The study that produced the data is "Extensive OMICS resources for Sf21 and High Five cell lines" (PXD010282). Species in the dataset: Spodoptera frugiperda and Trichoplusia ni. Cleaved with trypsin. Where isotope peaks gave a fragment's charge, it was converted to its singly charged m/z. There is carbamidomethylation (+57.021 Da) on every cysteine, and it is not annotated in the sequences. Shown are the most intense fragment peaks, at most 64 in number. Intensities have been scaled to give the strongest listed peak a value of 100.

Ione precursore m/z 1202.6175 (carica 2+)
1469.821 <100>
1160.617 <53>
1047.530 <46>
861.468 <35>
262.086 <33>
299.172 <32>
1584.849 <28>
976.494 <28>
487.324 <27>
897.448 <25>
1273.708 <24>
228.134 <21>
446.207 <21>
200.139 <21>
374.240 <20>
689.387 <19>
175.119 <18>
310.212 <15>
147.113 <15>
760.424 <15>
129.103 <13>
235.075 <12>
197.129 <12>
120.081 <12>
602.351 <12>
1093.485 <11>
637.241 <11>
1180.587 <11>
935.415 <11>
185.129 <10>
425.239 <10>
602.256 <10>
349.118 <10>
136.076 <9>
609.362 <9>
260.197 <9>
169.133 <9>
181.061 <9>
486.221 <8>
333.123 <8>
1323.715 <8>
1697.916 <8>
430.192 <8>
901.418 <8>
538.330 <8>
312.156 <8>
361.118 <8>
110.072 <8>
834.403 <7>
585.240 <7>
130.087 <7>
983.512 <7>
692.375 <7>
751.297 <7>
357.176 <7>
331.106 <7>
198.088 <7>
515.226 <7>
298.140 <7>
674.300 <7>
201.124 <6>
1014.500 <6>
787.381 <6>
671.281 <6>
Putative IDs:
  LANM(ox)SSSLDPVILADTASDLNIK, probability 99%
Modified residues: oxidation on M4
Theoretical neutral mass: 2403.2203 Da
Precursor mass error: +0.1 ppm
Intensity explained: 75%
Bond coverage: 17 of 22
Measured neutral mass: 2403.220 Da
Peak annotations:
1469.821 <100> y14
1160.617 <53> y11
1047.530 <46> y10
861.468 <35> y8
262.086 <33> NM(ox) internal
299.172 <32> b3
1584.849 <28> y15
976.494 <28> y9
487.324 <27> y4
897.448 <25> ?
1273.708 <24> y12
228.134 <21> LN internal
446.207 <21> b4
200.139 <21> LN-CO internal
374.240 <20> y3
689.387 <19> y6
175.119 <18> ?
310.212 <15> PVI internal
147.113 <15> y1
760.424 <15> y7
129.103 <13> y1-H2O
235.075 <12> M(ox)S internal
197.129 <12> PV internal
120.081 <12> ?
602.351 <12> y5
1093.485 <11> ?
637.241 <11> ?
1180.587 <11> ?
935.415 <11> b9
185.129 <10> b2
425.239 <10> LDPV internal
602.256 <10> b6-H2O
349.118 <10> NM(ox)S internal
136.076 <9> ?
609.362 <9> PVILAD internal
260.197 <9> y2
169.133 <9> PV-CO internal
181.061 <9> ?
486.221 <8> ?
333.123 <8> ANM(ox) internal
1323.715 <8> ?
1697.916 <8> ?
430.192 <8> SDLN internal
901.418 <8> ?
538.330 <8> ?
312.156 <8> DPV internal
361.118 <8> ?
110.072 <8> ?
834.403 <7> ?
585.240 <7> ?
130.087 <7> y1-NH3
983.512 <7> ?
692.375 <7> ?
751.297 <7> ?
357.176 <7> ?
331.106 <7> NM(ox)S-H2O internal
198.088 <7> ?
515.226 <7> b5-H2O
298.140 <7> ?
674.300 <7> ?
201.124 <6> SL internal
1014.500 <6> ?
787.381 <6> ?
671.281 <6> ?